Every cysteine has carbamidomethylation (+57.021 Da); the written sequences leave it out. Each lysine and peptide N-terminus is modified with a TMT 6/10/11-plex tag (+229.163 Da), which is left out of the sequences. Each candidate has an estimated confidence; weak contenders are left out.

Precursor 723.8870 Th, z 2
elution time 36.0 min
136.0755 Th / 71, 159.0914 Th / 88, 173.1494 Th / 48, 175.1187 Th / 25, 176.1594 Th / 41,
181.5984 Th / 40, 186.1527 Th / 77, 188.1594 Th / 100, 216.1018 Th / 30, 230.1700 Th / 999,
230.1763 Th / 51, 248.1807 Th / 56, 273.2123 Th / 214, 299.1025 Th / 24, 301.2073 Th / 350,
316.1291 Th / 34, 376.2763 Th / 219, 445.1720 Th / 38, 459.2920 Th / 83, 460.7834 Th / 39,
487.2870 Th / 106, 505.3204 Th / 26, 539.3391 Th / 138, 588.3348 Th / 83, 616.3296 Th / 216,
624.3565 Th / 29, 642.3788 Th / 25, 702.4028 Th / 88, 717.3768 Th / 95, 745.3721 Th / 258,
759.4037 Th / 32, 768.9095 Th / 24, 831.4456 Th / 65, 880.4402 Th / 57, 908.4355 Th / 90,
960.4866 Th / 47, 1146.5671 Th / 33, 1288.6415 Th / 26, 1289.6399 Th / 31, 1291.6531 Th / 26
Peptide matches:
#1 AWEEYYK (prob. 99%)
Modifications: only the fixed ones
Error: -0.1 ppm
Matched intensity: 82%
Backbone bonds with an ion: 6 of 6
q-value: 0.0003
Precursor neutral mass: 1445.759 Da
Residues whose order the peaks leave open: none
Annotated peaks: 230.1700 = intact tag, 301.2073 = b1, 745.3721 = b4, 376.2763 = y1, 616.3296 = b3, 273.2123 = a1, 539.3391 = y2, 487.2870 = b2, 717.3768 = a4, 908.4355 = b5, 702.4028 = y3, 159.0914 = Imm-W, 588.3348 = a3, 459.2920 = a2, 136.0755 = Imm-Y, 831.4456 = y4, 880.4402 = a5, 960.4866 = y5, 445.1720 = internal WEE, 316.1291 = internal WE, 1146.5671 = y6

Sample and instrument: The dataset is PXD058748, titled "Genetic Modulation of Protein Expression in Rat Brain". organism=Rattus norvegicus. Recorded for this sample: material: whole brain. Proteins were cut into peptides with trypsin. Recorded with HCD fragmentation (instrument: Orbitrap Fusion).